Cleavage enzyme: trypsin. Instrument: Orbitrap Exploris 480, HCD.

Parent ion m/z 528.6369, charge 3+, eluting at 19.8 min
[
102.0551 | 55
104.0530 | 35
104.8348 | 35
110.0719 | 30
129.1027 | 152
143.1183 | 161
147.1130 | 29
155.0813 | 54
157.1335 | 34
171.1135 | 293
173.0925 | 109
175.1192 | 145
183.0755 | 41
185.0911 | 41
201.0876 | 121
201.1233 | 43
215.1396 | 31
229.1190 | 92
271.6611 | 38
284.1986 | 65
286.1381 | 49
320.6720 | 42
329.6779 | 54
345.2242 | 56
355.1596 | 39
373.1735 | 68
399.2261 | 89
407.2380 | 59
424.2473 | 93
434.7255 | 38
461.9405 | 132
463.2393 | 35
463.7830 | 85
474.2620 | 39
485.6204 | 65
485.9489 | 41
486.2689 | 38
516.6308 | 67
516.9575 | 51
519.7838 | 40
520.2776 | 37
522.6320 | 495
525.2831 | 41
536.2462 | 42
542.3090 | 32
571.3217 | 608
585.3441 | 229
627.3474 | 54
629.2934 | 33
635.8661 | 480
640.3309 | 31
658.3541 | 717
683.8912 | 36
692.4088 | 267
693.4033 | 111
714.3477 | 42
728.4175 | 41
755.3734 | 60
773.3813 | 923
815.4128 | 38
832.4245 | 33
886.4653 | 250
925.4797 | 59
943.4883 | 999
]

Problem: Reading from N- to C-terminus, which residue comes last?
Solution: R = arginine.

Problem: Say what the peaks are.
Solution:
y1 +R	175.1192
y4 +PNR	542.3090
y4 2+	271.6611
y7 2+ +TGL	407.2380
y8 2+ +L	463.7830
y10 2+ +DK	585.3441
y11 2+ +T	635.8661
y11 3+	424.2473
y12 2+ +L	692.4088
y12 3+	461.9405
y13 3+ +A	485.6204
b2 +EA	201.0876
b6 2+	329.6779
b12 2+	627.3474
y4-NH3	525.2831
y12-NH3 2+	683.8912
b2-H2O	183.0755
b6-H2O	640.3309
b6-H2O 2+	320.6720
a1	102.0551
a2	173.0925
parent-H2O 3+	522.6320

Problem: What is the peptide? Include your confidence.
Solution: EALTDKLTGLPNRR
Match probability: 0.99
Looks chimeric with: IGLDSPEAVR, charge 2, m/z 528.79; its peaks: b2 171.1135, b3 284.1986, y3 345.2242, b4 399.2261, y5 571.3217, y6 658.3541, y7 773.3813, y8 886.4653, y9 943.4883